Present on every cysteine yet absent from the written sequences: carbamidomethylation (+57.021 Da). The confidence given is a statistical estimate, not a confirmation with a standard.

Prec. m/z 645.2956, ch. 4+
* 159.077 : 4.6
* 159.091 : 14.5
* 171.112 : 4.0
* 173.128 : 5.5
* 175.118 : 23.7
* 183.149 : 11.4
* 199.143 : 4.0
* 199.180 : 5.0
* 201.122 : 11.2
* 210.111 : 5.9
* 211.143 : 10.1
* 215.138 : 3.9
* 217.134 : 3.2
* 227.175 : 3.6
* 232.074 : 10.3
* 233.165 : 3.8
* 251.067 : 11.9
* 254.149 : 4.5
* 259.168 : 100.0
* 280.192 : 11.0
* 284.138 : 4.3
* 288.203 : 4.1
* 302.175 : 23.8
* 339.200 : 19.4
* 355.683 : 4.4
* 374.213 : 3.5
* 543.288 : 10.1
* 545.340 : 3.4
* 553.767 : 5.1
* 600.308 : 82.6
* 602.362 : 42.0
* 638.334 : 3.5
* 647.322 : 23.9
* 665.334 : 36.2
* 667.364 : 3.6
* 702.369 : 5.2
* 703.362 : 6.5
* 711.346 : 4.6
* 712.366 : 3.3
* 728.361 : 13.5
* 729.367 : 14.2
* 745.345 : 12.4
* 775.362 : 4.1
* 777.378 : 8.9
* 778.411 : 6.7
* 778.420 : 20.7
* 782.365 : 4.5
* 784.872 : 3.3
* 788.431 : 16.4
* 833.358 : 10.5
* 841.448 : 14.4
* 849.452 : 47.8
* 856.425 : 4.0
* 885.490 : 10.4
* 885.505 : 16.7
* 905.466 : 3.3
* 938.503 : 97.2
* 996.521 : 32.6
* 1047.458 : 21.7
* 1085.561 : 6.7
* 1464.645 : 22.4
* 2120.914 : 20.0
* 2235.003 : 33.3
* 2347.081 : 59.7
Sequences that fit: unknown
Measured neutral mass: 2577.153 Da

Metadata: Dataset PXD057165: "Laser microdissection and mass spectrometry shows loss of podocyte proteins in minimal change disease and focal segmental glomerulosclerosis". The biological source of the sample is Homo sapiens. The proteins were cleaved with trypsin. Tandem mass spectra were obtained on Q Exactive.